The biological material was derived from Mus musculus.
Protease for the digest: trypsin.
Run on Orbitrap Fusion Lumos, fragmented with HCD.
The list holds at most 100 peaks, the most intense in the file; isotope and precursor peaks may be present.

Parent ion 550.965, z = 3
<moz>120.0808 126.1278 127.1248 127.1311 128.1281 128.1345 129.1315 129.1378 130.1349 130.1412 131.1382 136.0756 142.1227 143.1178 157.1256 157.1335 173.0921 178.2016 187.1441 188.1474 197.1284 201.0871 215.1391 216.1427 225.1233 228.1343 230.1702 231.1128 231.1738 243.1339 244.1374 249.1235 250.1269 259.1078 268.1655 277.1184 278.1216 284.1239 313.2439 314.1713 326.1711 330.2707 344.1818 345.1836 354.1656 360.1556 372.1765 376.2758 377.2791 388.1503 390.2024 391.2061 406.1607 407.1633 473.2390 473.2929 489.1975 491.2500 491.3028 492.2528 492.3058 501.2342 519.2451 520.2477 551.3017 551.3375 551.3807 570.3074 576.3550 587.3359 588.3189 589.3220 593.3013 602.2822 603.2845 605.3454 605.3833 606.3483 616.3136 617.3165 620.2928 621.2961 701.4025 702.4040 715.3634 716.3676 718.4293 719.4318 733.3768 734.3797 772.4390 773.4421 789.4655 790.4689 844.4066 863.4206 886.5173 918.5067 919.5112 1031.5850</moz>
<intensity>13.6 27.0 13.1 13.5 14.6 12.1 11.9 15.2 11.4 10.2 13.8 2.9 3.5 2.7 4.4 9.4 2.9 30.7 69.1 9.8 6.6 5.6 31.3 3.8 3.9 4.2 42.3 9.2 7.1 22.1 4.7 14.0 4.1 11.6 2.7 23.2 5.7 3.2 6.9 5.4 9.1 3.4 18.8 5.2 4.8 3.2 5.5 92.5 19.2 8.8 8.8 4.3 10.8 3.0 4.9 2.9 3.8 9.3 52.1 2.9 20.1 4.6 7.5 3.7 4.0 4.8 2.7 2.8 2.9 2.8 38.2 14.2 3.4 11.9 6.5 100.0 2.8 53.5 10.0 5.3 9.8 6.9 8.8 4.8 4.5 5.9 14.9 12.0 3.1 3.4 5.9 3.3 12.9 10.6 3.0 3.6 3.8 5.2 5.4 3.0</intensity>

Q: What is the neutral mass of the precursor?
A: 1649.873 Da, which is the difference m/z − 1.00728 multiplied by 3.

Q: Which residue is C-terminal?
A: Lysine, written K.

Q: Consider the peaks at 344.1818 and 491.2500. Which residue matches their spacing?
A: The residue matching the gap of 147.0682 is phenylalanine (F), residue mass 147.0684.

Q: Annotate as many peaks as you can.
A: 376.2758 (y1 +K[TMT6plex]), 491.3028 (y2 +D), 605.3454 (y3 +N), 718.4293 (y4 +L), 789.4655 (y5 +A), 918.5067 (y6 +E), 1031.5850 (y7 +L), 215.1391 (b2 +TL), 344.1818 (b3 +E), 491.2500 (b4 +F), 620.2928 (b5 +E), 733.3768 (b6 +L), 473.2929 (y2-H2O), 587.3359 (y3-H2O), 588.3189 (y3-NH3), 701.4025 (y4-NH3), 772.4390 (y5-NH3), 197.1284 (b2-H2O), 326.1711 (b3-H2O), 473.2390 (b4-H2O), 602.2822 (b5-H2O), 715.3634 (b6-H2O), 844.4066 (b7-H2O), 187.1441 (a2), 173.0921 (int EA-CO), 201.0871 (int EA), 225.1233 (int LE-H2O), 228.1343 (int LN), 243.1339 (int LE), 249.1235 (int EF-CO), 259.1078 (int EF-H2O), 277.1184 (int EF), 314.1713 (int LEA), 354.1656 (int ELE-H2O), 372.1765 (int ELE), 388.1503 (int EFE-H2O), 390.2024 (int LEF), 406.1607 (int EFE), 519.2451 (int LEFE), 120.0808 (imm. F), 230.1702 (intact tag), 126.1278 (reporter), 127.1248 (reporter), 127.1311 (reporter), 128.1281 (reporter), 128.1345 (reporter), 129.1315 (reporter), 129.1378 (reporter), 130.1349 (reporter), 130.1412 (reporter), 131.1382 (reporter), 188.1474 (a2 13C), 216.1427 (b2 13C), 231.1738 (intact tag 13C), 244.1374 (int LE 13C), 250.1269 (int EF-CO 13C), 278.1216 (int EF 13C), 345.1836 (b3 13C), 377.2791 (y1 13C), 391.2061 (int LEF 13C), 407.1633 (int EFE 13C), 492.2528 (b4 13C), 492.3058 (y2 13C), 520.2477 (int LEFE 13C), 589.3220 (y3-NH3 13C), 603.2845 (b5-H2O 13C), 606.3483 (y3 13C), 621.2961 (b5 13C), 702.4040 (y4-NH3 13C), 719.4318 (y4 13C), 773.4421 (y5-NH3 13C), 790.4689 (y5 13C), 919.5112 (y6 13C)

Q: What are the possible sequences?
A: TLEFELEALNDK[TMT6plex] (prob. 0.99)

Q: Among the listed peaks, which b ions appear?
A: b2, b3, b4, b5 and b6.

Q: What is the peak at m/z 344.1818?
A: The ion at m/z 344.1818 is b3, corresponding to the first 3 residues (TLE), charge 1+.

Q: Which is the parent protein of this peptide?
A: Intersectin-1 (Itsn1, Q9Z0R4), residues 476 to 487.

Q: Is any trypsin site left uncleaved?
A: No site was missed.